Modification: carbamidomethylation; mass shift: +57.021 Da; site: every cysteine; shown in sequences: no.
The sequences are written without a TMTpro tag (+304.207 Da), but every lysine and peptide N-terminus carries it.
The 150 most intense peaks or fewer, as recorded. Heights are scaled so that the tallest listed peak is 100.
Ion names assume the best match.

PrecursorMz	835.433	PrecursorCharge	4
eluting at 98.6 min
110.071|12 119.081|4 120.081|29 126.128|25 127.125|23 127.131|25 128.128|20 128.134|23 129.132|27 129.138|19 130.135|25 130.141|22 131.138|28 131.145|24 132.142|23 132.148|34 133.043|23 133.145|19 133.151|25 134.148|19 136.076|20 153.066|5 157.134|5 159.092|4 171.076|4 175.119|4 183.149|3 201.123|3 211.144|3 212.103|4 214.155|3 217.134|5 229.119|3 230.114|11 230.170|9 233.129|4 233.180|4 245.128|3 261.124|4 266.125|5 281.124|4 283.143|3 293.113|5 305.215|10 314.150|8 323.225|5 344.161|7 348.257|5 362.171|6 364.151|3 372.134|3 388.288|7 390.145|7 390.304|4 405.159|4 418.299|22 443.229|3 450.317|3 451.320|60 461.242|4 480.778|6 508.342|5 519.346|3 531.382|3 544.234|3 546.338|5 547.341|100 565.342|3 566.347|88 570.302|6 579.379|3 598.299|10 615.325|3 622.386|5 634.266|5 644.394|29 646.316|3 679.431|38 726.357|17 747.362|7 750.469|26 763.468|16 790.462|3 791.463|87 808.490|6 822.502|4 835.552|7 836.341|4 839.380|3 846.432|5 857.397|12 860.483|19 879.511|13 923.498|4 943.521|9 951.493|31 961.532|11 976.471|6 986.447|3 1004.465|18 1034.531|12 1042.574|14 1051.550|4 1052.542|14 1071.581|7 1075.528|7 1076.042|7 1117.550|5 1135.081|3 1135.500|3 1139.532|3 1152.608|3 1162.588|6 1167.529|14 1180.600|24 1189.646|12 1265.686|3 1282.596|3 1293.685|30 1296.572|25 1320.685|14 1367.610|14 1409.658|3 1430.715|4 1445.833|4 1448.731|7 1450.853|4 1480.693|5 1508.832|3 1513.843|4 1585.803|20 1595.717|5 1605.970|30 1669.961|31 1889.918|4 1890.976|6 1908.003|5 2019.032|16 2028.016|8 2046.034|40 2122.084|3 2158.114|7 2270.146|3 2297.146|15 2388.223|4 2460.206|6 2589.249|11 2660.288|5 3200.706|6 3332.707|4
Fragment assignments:
ion	m/z
y1	451.32
y2	566.35
y3	679.43
y4	750.47
y5	879.51
y6	1042.57
y7	1189.65
y8	1320.69
y9	1448.73
y10	1585.80
y14	2046.03
y17	2388.22
b1	418.30
b2	547.34
b3	644.39
b4	791.46
b5	951.49
b6	1052.54
b7	1180.60
b8	1293.69
b13	1890.98
b14	2019.03
b16	2297.15
b17	2460.21
b18	2589.25
b19	2660.29
y14-18	2028.02
y16-17	2270.15
y16-18(2+)	1135.08
b6-18	1034.53
b7-18	1162.59
a1	390.30
a2	519.35
a4	763.47
a5	923.50
a7	1152.61
a8	1265.69
int. LP-28	183.15
int. TV	201.12
int. LP	211.14
int. TQ-18	212.10
int. PF-28	217.13
int. LD	229.12
int. TQ	230.11
int. PY-28	233.13
int. PF	245.13
int. PY	261.12
int. HQ	266.13
int. YE	293.11
int. PYT-18	344.16
int. PYT	362.17
int. YEA	364.15
int. CTQ-18	372.13
int. CTQ	390.15
int. PFC	405.16
int. PYTV	461.24
int. HQMF	544.23
int. PYTVH	598.30
int. PFCTQ	634.27
int. PYTVHQ	726.36
imm(H)	110.07
imm(F)	120.08
imm(C(cam))	133.04
imm(Y)	136.08
intact tag	305.22
reporter ion	126.13
reporter ion	127.13
reporter ion	127.13
reporter ion	128.13
reporter ion	128.13
reporter ion	129.13
reporter ion	129.14
reporter ion	130.14
reporter ion	130.14
reporter ion	131.14
reporter ion	131.15
reporter ion	132.14
reporter ion	132.15
reporter ion	133.15
reporter ion	133.15
reporter ion	134.15
Match: LEPFCTQLPYTVHQMFYEALDK
Confidence: high
Modifications: only the fixed ones; Chemical formula: C142[13C]14H234N30[15N]4O42S2; Share of listed intensity explained: 76%; Backbone bonds with an ion: 18 of 21; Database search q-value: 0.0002; Protein: Long-chain-fatty-acid--CoA ligase ACSBG1 (Acsbg1, Q924N5); Species: Rattus norvegicus; Observed mass: 3337.703 Da

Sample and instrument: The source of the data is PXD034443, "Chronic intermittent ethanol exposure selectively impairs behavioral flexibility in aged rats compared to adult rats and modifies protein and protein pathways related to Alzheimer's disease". The biological source of the sample is Rattus norvegicus. Conditions of this sample: material: hippocampus; time: young adult (8 weeks old at start); tmt mix: ethanol gavage and water gavage rats; fraction: 13. The digestion used trypsin. Which instrument? Q Exactive HF.